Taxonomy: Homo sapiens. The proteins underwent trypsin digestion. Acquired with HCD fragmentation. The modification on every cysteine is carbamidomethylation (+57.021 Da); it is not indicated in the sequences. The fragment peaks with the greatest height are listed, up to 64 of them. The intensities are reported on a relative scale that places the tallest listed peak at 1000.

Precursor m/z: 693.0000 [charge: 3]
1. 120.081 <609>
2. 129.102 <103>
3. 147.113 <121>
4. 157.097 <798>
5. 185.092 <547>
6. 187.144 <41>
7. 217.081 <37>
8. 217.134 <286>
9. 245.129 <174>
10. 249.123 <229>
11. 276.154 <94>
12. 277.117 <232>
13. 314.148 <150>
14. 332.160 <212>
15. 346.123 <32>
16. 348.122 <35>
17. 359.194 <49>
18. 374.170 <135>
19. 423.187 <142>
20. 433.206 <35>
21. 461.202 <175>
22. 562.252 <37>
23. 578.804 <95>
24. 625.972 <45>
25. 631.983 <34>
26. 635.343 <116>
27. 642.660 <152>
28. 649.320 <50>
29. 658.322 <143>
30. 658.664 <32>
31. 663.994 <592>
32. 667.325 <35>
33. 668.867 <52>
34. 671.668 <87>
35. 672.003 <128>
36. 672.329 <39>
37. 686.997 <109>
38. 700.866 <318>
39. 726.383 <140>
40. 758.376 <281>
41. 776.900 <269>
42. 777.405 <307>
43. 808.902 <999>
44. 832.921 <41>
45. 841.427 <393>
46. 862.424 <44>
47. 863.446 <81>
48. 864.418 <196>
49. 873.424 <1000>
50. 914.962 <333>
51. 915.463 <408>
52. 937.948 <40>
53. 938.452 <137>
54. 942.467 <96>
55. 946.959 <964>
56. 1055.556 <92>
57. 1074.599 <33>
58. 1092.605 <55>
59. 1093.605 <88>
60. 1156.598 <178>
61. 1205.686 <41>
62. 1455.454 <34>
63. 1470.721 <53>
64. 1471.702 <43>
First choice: SPFETDMLTLTRYVM[Oxidation]EK
Reliability: confident, 99%
Mods: oxidation on M15
Theoretical neutral mass: 2075.9908 Da
Bond coverage: 14 of 16
Protein match: Fructose-1,6-bisphosphatase isozyme 2 (FBP2, O00757)
Organism: Homo sapiens
Order taken from the database: R12-V14
Annotated peaks: y1 at 147.113, y2 at 276.154, y3 at 423.187, y6 at 841.427, y7 at 942.467, y8 at 1055.556, y9 at 1156.598, y9++ at 578.804, y10++ at 635.343, y11++ at 700.866, y12++ at 758.376, y13++ at 808.902, y14++ at 873.424, y15++ at 946.959, y16+++ at 663.994, b2 at 185.092, b3 at 332.160, b4 at 461.202, b5 at 562.252, y1-H2O at 129.102, y3-CH4SO at 359.194, y9-CH4SO at 1092.605, y10-CH4SO at 1205.686, y11-CH4SO++ at 668.867, y12-CH4SO++ at 726.383, y13-CH4SO++ at 776.900, y14-H2O++ at 864.418, y15-CH4SO++ at 914.962, y15-H2O++ at 937.948, y15-NH3++ at 938.452, b3-H2O at 314.148, a2 at 157.097, a4 at 433.206, parent-CH4SO+++ at 671.668, parent-H2O+++ at 686.997, int. TD at 217.081, int. PF-CO at 217.134, int. PF at 245.129, int. FE-CO at 249.123, int. FE at 277.117, int. ETD at 346.123, int. TDM at 348.122, int. PFE at 374.170, F immonium at 120.081, parent-CH4SO+++ iso1 at 672.003, y13-CH4SO++ iso1 at 777.405, y15-CH4SO++ iso1 at 915.463